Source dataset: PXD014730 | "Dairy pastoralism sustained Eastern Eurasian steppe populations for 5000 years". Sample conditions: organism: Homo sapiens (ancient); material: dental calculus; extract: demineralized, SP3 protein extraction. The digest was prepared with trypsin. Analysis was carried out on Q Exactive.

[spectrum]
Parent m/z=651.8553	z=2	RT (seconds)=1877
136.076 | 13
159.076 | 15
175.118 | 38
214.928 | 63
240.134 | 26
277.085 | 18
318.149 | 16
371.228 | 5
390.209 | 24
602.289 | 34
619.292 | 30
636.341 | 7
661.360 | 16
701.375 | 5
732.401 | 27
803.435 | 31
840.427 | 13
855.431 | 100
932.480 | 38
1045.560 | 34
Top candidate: EKIEAAGGSLTAR 0.99
PTMs: none; Monoisotopic mass: 1301.6939 Da; Matched intensity: 39%; Cleavages seen: 6 of 12; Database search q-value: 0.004; Order not shown by the fragments: E1-K2, G7-A12
Annotation: 175.118 y1+, 661.360 y7+, 732.401 y8+, 803.435 y9+, 932.480 y10+, 1045.560 y11+, 371.228 b3+, 240.134 b2-H2O+